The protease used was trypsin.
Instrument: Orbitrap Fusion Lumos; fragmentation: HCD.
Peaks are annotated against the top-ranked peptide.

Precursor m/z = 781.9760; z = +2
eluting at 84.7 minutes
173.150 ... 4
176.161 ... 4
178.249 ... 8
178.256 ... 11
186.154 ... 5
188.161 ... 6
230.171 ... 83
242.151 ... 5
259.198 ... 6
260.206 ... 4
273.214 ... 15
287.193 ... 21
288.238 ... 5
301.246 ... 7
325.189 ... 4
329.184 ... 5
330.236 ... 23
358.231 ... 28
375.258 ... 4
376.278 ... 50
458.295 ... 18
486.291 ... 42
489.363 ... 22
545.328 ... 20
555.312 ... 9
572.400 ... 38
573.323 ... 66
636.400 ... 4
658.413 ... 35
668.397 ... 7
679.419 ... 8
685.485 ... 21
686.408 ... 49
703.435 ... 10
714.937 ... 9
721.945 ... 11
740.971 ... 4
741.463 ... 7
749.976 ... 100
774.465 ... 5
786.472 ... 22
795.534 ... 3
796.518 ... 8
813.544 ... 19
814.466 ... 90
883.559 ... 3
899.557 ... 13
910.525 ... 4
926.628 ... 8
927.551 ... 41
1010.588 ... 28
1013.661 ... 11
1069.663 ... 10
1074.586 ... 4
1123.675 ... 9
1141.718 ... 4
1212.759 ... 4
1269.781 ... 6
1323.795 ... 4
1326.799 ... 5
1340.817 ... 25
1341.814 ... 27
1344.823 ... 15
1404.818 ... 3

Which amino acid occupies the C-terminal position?
The residue is lysine (K).

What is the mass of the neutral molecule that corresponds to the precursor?
The value is 1561.937 Da, the product of (m/z − 1.00728) and 2.

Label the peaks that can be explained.
parent-CH4SO++ 749.976 | b6 814.466 | tag ion 230.171 | b4 573.323 | y1 376.278 | b5 686.408 | b3 486.291 | b7 927.551 | y3-CH4SO 572.400 | a5 658.413 | b8-CH4SO 1010.588 | b2 358.231 | a2 330.236 | y2 489.363 | a6 786.472 | b1 287.193 | y4-CH4SO 685.485 | a4 545.328 | y5-CH4SO 813.544 | a3 458.295 | a7 899.557 | y7-CH4SO 1013.661 | b4-H2O 555.312 | b9-CH4SO 1123.675 | y6-CH4SO 926.628 | b5-H2O 668.397 | a1 259.198 | internal IQ 242.151 | internal QSI 329.184 | y3 636.400 | y8-CH4SO 1141.718 | b8 1074.586 | b7-NH3 910.525 | y9-CH4SO 1212.759

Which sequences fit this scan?
[TMT6plex]-GAQSIQLM[Oxidation]IK[TMT6plex] - 99%

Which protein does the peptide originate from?
Single-stranded-DNA-specific exonuclease RecJ (Dhaf_3611, B8FQU1), residues 554 to 563.

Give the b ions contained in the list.
b1, b2, b3, b4, b5, b6, b7 and b8.

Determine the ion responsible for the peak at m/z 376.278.
The ion at m/z 376.278 is y1, corresponding to the last residue (K), charge 1+.

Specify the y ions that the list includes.
y1, y2 and y3.